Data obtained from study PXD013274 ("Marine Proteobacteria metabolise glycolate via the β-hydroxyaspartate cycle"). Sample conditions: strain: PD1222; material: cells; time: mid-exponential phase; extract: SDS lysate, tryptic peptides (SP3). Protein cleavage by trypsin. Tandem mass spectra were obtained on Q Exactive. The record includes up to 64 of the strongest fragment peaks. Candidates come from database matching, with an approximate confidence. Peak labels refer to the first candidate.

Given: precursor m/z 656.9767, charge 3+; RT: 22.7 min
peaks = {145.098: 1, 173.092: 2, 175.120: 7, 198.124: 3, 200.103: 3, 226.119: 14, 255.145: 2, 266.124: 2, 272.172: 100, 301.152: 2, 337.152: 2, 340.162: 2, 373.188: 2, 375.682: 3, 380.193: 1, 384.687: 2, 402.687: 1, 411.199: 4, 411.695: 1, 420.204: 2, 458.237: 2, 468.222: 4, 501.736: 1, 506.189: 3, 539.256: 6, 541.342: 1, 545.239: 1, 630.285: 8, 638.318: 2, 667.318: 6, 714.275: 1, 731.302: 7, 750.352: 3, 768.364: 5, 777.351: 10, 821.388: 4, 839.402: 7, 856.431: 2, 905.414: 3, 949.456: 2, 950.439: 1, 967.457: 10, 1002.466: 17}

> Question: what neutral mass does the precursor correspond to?
1967.908 Da, found by subtracting 1.00728 from the m/z and multiplying the difference by 3.

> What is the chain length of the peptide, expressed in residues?
Number of residues: 18.

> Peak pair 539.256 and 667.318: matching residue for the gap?
They sit 128.062 apart, and that matches glutamine (Q) (residue mass 128.059).

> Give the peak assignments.
y2 272.172
y9 1002.466
internal QP 226.119
b9 967.457
y7 777.351
y6 630.285
b8 839.402
y1 175.120
b6 667.318
b5 539.256
b7 768.364
b4 468.222
b8-H2O 821.388
b8-H2O^2 411.199
internal QA 200.103
b7-H2O 750.352
b7-H2O^2 375.682
y8 905.414
internal QP-CO 198.124
b7^2 384.687
internal HQ 266.124
y2-NH3 255.145
b8^2 420.204
internal TA 173.092
internal AQT 301.152
y4 458.237
b3 340.162
internal PQF 373.188
b9-H2O 949.456
internal TA-CO 145.098
b9-NH3 950.439
b8-NH3^2 411.695
y9^2 501.736
internal PQFGD 545.239

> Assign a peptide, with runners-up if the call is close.
TTHQAQTAQPQFGDADPR
Confidence: 99%